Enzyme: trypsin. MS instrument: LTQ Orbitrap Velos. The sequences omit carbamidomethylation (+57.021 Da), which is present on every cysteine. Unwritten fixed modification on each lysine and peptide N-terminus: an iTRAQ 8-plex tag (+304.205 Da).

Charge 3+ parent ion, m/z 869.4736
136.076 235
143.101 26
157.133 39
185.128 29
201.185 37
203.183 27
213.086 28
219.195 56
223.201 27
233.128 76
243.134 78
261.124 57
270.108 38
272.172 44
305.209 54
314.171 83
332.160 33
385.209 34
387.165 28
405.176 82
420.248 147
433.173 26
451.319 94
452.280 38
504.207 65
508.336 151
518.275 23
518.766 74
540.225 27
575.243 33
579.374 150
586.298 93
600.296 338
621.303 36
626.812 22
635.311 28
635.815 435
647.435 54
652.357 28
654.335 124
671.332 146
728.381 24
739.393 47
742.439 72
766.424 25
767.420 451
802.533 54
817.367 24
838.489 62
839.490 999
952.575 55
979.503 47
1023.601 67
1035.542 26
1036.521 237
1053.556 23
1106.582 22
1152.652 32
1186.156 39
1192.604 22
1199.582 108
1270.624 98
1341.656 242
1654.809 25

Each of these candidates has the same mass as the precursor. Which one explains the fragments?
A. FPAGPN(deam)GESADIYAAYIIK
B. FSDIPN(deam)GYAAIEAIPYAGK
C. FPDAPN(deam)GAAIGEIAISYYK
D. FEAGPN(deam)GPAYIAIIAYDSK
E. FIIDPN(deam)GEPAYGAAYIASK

B, FSDIPN(deam)GYAAIEAIPYAGK. Totals of matched b and y ions: 3 for A, 18 for B, 3 for C, 4 for D and 2 for E.

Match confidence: 0.95
Labelled peaks:
immonium Y 136.076
int(AI-CO) 157.133
int(AI) 185.128
int(PN(deam)) 213.086
int(PY-CO) 233.128
int(IE) 243.134
int(PY) 261.124
int(PN(deam)G) 270.108
whole tag 305.209
int(AIE) 314.171
int(PYA) 332.160
int(AAIE) 385.209
y5++ 420.248
int(PN(deam)GY) 433.173
y1 451.319
b1 452.280
int(PN(deam)GYA) 504.207
y2 508.336
int(PN(deam)GYAA) 575.243
y3 579.374
b3 654.335
y4 742.439
b4 767.420
y5 839.490
y6 952.575
b6 979.503
y7 1023.601
b7 1036.521
y8 1152.652
b8 1199.582
b9 1270.624
b10 1341.656
b13 1654.809